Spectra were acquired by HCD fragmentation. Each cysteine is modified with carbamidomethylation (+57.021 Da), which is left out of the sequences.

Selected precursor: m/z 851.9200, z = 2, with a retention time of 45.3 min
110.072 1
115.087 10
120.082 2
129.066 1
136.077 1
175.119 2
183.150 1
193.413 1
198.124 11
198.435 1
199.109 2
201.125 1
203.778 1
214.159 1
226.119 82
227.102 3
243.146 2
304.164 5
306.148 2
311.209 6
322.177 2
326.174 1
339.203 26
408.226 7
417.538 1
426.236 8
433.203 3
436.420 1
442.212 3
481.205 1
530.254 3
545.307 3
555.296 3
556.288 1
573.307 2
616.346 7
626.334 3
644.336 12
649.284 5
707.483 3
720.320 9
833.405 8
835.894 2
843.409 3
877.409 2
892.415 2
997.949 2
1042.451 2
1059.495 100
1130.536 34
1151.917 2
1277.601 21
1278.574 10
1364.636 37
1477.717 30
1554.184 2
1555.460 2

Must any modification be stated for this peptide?
No modification to report.

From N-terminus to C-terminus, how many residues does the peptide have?
Number of residues: 15.

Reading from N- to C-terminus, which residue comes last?
Arginine, i.e. R.

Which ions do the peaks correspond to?
120.082  immonium F
175.119  y1
198.124  a2
199.109  int(PE-CO)
201.125  int(IS)
226.119  b2
227.102  int(PE)
304.164  y2
306.148  int(SFA)
311.209  a3
322.177  b3-NH3
339.203  b3
408.226  b4-H2O
426.236  b4
433.203  y3
530.254  y9²⁺
545.307  a5
555.296  b5-H2O
573.307  b5
616.346  a6
626.334  b6-H2O
644.336  b6
649.284  y5
720.320  y6
833.405  y7
843.409  parent-NH3²⁺
1059.495  y9
1130.536  y10
1277.601  y11
1364.636  y12
1477.717  y13

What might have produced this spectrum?
PQISFAPEIASEEER [firm]

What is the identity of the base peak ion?
Ion y9 is the peak at m/z 1059.495: the last 9 residues (PEIASEEER), charge 1+.

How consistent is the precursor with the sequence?
The expected m/z is 851.9178, making the error +2.6 ppm.